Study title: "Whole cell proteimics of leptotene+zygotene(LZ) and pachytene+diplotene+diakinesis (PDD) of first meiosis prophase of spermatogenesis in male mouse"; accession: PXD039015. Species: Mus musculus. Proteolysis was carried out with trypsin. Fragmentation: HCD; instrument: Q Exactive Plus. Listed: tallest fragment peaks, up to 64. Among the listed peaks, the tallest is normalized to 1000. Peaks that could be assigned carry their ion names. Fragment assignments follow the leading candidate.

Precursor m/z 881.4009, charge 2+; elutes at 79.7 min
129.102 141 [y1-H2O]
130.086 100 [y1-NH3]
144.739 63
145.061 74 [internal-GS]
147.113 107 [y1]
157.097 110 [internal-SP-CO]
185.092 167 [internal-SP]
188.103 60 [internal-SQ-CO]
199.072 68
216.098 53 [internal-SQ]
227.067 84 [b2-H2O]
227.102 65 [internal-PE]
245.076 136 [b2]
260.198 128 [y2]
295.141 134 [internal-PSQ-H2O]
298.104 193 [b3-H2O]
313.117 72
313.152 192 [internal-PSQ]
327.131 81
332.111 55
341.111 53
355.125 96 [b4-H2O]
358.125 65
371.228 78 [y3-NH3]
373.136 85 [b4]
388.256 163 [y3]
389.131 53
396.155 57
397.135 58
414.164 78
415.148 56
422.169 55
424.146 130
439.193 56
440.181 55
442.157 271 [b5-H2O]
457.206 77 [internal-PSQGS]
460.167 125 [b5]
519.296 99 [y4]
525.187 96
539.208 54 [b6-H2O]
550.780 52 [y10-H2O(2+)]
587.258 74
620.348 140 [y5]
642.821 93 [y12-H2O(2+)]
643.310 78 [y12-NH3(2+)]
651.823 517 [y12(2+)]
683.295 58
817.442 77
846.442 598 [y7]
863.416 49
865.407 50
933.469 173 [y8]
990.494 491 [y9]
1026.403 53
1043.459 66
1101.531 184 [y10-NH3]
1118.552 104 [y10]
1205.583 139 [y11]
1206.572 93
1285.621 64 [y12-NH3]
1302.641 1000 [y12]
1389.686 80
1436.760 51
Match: EDAGSPSQGSPETMQLK
Certainty: 90%
Formula: C71H116N20O30S | Precursor mass error: -0.8 ppm | Share of listed intensity explained: 78% | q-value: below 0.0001 | Taxon: Mus musculus | Residues the ladder does not order: E1-D2, A3-G4, P11-E12